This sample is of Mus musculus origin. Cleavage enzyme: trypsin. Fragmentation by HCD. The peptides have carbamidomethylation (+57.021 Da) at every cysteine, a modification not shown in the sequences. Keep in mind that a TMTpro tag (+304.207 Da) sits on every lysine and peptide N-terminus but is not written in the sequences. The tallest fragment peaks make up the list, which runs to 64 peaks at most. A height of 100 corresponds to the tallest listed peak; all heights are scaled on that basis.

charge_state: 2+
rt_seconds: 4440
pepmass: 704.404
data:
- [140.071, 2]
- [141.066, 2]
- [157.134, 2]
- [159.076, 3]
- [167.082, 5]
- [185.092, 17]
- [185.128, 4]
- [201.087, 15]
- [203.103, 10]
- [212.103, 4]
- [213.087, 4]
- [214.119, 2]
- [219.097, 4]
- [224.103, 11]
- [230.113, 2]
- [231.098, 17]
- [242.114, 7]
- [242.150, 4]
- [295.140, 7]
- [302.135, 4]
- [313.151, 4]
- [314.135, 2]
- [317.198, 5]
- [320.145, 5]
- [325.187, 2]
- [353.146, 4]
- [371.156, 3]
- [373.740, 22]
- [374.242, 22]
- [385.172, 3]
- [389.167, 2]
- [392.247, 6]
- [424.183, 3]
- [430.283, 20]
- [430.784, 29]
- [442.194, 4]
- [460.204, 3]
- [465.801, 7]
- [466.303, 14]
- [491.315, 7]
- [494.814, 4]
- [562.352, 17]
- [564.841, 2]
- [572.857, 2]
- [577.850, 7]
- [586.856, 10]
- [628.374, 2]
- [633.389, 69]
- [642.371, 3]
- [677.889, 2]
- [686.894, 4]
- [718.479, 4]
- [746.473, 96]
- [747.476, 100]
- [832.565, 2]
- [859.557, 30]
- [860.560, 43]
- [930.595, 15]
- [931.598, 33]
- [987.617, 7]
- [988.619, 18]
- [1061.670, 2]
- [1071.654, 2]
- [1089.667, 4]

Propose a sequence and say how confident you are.
SVAALLAGTTEA [99%]

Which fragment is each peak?
219.097: y2 +EA
320.145: y3 +T
392.247: b1 +S
491.315: b2 +V
562.352: b3 +A
633.389: b4 +A
746.473: b5 +L
859.557: b6 +L
930.595: b7 +A
987.617: b8 +G
201.087: y2-18
302.135: y3-18
460.204: y5-18
718.479: a5
212.103: internal-AGT-18
230.113: internal-AGT
242.150: internal-VAA
389.167: internal-GTTE

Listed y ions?
y2 and y3.

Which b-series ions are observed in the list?
b1, b2, b3, b4, b5, b6, b7 and b8.

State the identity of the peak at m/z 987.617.
The peak at m/z 987.617 comes from b8, that is, the first 8 residues (SVAALLAG), charge 1+.

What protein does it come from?
Mitochondrial nicotinamide adenine dinucleotide transporter SLC25A51 (Slc25a51, Q5HZI9), residues 123 to 134.